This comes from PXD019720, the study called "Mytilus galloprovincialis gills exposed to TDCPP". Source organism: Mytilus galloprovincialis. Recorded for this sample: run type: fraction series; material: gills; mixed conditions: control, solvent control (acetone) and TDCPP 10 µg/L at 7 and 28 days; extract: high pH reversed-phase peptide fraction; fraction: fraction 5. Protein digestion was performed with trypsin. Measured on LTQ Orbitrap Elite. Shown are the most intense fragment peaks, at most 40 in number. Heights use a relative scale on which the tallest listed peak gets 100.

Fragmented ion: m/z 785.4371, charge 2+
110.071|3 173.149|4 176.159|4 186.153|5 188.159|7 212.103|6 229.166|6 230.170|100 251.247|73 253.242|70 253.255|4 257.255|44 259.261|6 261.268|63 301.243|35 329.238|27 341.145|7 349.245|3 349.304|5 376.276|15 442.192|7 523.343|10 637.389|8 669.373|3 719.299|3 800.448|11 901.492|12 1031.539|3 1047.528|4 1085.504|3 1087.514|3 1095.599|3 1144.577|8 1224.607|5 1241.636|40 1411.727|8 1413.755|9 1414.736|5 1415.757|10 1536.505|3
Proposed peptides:
* (+229.16)-VPNETYNFK(+229.16) (confidence 99%)
Calculated monoisotopic mass: 1568.8604 Da
Mass error: -0.5 ppm
Matched intensity: 46%
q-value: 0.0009
Species: Mytilus galloprovincialis
Marked peaks: {"230.170": "intact tag", "301.243": "a1", "329.238": "b1", "341.145": "internal PNE", "376.276": "y1", "442.192": "internal PNET", "523.343": "y2", "637.389": "y3", "669.373": "b4", "719.299": "internal PNETYN", "800.448": "y4", "901.492": "y5", "1047.528": "b7", "1144.577": "y7", "1224.607": "y8-NH3", "1241.636": "y8"}